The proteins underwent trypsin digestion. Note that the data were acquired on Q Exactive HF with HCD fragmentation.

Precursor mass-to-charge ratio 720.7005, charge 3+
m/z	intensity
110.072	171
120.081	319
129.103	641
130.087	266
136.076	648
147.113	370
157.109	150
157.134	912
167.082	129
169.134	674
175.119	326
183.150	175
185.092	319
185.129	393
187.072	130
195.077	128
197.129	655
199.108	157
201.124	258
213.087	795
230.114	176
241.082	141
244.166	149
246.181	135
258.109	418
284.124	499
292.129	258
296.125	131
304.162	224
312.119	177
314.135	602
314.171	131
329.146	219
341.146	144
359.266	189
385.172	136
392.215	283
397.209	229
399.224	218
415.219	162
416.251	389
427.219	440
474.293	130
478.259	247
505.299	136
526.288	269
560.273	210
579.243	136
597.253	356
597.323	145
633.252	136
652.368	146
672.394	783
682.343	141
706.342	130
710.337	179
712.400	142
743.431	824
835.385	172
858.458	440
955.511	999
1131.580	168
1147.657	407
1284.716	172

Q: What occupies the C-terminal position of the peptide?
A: Lysine (K).

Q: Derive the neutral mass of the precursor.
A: First m/z − 1.00728, then × 3: 2159.080 Da.

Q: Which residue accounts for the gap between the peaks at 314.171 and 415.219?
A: The peaks are 101.048 apart, matching threonine (T) with residue mass 101.048.

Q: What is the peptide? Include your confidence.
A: AIETYQEAADLPDAPTDLVK, 0.99

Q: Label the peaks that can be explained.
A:
y1	147.11
y2	246.18
y3	359.27
y4	474.29
y6	672.39
y7	743.43
y8	858.46
y9	955.51
y9^2	478.26
b2	185.13
b3	314.17
b4	415.22
b6	706.34
b7	835.39
y1-H2O	129.10
y1-NH3	130.09
y10-NH3^2	526.29
b4-H2O	397.21
b5-H2O	560.27
a2	157.13
internal-AAD	258.11
internal-PDA	284.12
internal-PTD-H2O	296.13
internal-PTD	314.14
internal-QEA	329.15
internal-DAPT	385.17
internal-PTDL	427.22
internal-PDAPTD	597.25
Imm-Y	136.08

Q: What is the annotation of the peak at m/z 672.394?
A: Assignment for m/z 672.394: y6, i.e. the last 6 residues (PTDLVK), charge 1+.

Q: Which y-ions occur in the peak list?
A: y1, y2, y3, y4, y6, y7, y8 and y9.

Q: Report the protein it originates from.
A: Aspartyl/asparaginyl beta-hydroxylase (Asph, Q8BSY0), residues 384 to 403.